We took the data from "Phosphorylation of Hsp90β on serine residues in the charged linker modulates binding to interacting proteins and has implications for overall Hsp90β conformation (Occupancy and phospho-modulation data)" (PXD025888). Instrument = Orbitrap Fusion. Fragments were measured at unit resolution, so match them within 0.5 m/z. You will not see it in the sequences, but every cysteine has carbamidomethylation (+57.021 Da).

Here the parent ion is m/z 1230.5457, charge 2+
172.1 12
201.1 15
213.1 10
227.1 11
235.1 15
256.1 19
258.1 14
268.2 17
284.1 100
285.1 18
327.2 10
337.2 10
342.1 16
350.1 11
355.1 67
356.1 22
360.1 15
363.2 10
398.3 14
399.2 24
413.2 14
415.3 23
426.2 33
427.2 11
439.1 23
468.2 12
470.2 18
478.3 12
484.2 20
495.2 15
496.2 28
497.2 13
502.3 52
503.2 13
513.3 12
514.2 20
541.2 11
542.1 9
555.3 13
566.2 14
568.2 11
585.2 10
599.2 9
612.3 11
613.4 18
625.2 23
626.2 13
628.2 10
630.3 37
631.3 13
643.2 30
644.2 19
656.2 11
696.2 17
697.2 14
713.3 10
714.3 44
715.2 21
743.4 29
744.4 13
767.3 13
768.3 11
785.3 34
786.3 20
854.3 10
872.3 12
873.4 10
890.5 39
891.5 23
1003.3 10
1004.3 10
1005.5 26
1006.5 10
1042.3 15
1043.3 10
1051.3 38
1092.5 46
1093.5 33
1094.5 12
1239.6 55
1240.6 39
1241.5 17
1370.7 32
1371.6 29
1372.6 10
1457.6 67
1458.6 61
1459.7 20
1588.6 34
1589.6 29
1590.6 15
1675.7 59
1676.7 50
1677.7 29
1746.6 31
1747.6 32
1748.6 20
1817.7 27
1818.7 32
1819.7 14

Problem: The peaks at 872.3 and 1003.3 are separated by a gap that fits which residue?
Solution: The spacing comes out at 131.0. That corresponds to methionine (M), residue mass 131.0.

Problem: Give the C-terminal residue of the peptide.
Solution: K (lysine).

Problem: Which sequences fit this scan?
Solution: EDDPGEAASMSMFSDFLQSFLK(+8.01) [firm, 99%]

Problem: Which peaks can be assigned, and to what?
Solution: 227.1 = b2-18, 268.2 = y2, 342.1 = b3-18, 360.1 = b3, 415.3 = y3, 439.1 = b4-18, 484.2 = y4-18, 496.2 = b5-18, 502.3 = y4, 503.2 = y4 13C, 514.2 = b5, 612.3 = y5-18, 613.4 = y5-17, 625.2 = b6-18, 630.3 = y5, 631.3 = y5 13C, 643.2 = b6, 696.2 = b7-18, 714.3 = b7, 715.2 = b7 13C, 743.4 = y6, 744.4 = y6 13C, 767.3 = b8-18, 785.3 = b8, 786.3 = b8 13C, 854.3 = b9-18, 872.3 = b9, 890.5 = y7, 891.5 = y7 13C, 1003.3 = b10, 1005.5 = y8, 1006.5 = y8 13C, 1051.3 = y19^2, 1092.5 = y9, 1093.5 = y9 13C, 1239.6 = y10, 1240.6 = y10 13C, 1370.7 = y11, 1371.6 = y11 13C, 1457.6 = y12, 1458.6 = y12 13C, 1588.6 = y13, 1589.6 = y13 13C, 1675.7 = y14, 1676.7 = y14 13C, 1746.6 = y15, 1747.6 = y15 13C

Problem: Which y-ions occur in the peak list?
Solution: y2, y3, y4, y5, y6, y7, y8, y9, y10, y11, y12, y13, y14, y15 and y19.

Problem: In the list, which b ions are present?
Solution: b3, b5, b6, b7, b8, b9 and b10.